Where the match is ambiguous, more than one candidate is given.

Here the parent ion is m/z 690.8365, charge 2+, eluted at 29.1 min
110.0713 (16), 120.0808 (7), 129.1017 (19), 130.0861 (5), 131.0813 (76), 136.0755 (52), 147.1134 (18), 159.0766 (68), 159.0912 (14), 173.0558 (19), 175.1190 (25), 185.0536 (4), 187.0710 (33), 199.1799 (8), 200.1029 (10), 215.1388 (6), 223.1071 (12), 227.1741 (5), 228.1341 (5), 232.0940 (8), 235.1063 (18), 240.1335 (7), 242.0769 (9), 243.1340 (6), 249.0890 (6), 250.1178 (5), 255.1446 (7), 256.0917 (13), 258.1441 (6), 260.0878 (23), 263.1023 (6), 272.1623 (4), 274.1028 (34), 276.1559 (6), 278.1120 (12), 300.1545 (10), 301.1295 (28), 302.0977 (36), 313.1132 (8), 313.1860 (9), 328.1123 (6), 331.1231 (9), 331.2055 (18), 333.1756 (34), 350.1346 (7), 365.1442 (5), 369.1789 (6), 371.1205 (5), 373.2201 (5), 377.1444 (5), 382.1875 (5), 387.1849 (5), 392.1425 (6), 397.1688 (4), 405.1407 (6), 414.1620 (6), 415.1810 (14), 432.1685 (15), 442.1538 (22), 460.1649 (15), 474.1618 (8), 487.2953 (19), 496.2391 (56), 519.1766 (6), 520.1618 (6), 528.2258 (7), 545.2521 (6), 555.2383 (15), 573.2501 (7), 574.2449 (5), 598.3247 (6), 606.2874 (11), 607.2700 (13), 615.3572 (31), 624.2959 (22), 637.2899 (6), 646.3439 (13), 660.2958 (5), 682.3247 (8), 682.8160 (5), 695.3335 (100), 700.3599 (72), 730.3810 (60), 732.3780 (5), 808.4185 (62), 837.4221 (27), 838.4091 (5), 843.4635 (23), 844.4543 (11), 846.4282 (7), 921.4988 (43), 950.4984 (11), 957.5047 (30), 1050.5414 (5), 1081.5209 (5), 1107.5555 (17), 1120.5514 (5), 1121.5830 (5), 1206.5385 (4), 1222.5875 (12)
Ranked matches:
#1 SADGELIAQYGEK (99%)
Modified residues: none; Formula: C59H93N15O23; Precursor mass error: +1.1 ppm; Bond coverage: 11 of 12; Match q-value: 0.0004; Neutral mass: 1379.658 Da; Peptide ends: one end was not made by the enzyme; Order taken from the database: S1-A2
Ions assigned:
ion	m/z
y1-H2O	129.1017
y1-NH3	130.0861
a2	131.0813
imm. Y	136.0755
y1	147.1134
b2	159.0766
internal DG	173.0558
internal AD	187.0710
internal LI-CO	199.1799
internal AQ	200.1029
internal EL-CO	215.1388
internal LI	227.1741
internal EL	243.1340
b3-H2O	256.0917
y2-H2O	258.1441
b3	274.1028
y2	276.1559
internal GEL	300.1545
internal DGE	302.0977
b4-H2O	313.1132
internal IAQ	313.1860
b4	331.1231
y3	333.1756
internal YGE	350.1346
internal DGEL	415.1810
a5	432.1685
b5-H2O	442.1538
b5	460.1649
y4	496.2391
a6	545.2521
b6-H2O	555.2383
b6	573.2501
y5-H2O	606.2874
y5-NH3	607.2700
y5	624.2959
parent-NH3(2+)	682.3247
y6	695.3335
y7	808.4185
y8	921.4988
y9	1050.5414
y10	1107.5555
y11	1222.5875

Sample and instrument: Proteins were subjected to digestion with trypsin. Fragmentation by HCD; spectra measured on Q Exactive.